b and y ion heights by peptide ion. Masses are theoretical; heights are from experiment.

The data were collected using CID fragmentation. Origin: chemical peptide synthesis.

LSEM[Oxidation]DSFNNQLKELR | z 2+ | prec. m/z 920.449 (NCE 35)
1. 1665.779; 181 "b14"
2. 1552.695; 236 "b13"
3. 1510.732; 28 "y12"
4. 1423.652; 97 "b12"
5. 1363.696; 222 "y11"
6. 1295.557; 83 "b11"
7. 1248.670; 1000 "y10"
8. 1182.473; 83 "b10"
9. 1161.637; 333 "y9"
10. 1054.415; 42 "b9"
11. 1014.569; 514 "y8"
12. 940.372; 42 "b8"
13. 900.526; 319 "y7"
14. 863.907; 236 "y14++"
15. 833.393; 42 "b14++"
16. 826.329; 69 "b7"
17. 820.391; 194 "y13++"
18. 786.483; 194 "y6"
19. 776.851; 28 "b13++"
20. 755.870; 361 "y12++"
21. 712.330; 28 "b12++"
22. 682.352; 56 "y11++"
23. 679.260; 14 "b6"
24. 658.425; 278 "y5"
25. 624.838; 375 "y10++"
26. 592.228; 208 "b5"
27. 581.322; 42 "y9++"
28. 545.341; 306 "y4"
29. 507.788; 14 "y8++"
30. 477.201; 28 "b4"
31. 417.246; 278 "y3"
32. 288.203; 222 "y2"

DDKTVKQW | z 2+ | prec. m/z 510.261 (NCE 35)
1. 815.426; 180 "b7"
2. 789.462; 40 "y6"
3. 687.367; 220 "b6"
4. 661.367; 430 "y5"
5. 560.319; 230 "y4"
6. 559.272; 180 "b5"
7. 461.251; 230 "y3"
8. 460.204; 110 "b4"
9. 452.748; 1000 "y7++"
10. 408.217; 140 "b7++"
11. 395.235; 430 "y6++"
12. 359.156; 80 "b3"
13. 344.187; 10 "b6++"
14. 333.156; 140 "y2"
15. 231.061; 30 "b2"
16. 205.097; 180 "y1"

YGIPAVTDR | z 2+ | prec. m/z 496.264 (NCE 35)
1. 771.436; 10 "y7"
2. 658.352; 1000 "y6"
3. 601.334; 30 "b6"
4. 561.299; 30 "y5"
5. 490.262; 20 "y4"
6. 431.229; 10 "b4"
7. 391.194; 30 "y3"
8. 386.222; 70 "y7++"
9. 334.176; 220 "b3"
10. 329.680; 310 "y6++"
11. 290.146; 20 "y2"
12. 221.092; 100 "b2"
13. 175.119; 10 "y1"

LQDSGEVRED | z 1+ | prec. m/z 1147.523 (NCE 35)
1. 1014.485; 210 "b9"
2. 906.380; 90 "y8"
3. 885.442; 110 "b8"
4. 791.353; 1000 "y7"
5. 704.321; 30 "y6"
6. 630.273; 40 "b6"
7. 518.257; 190 "y4"
8. 501.230; 10 "b5"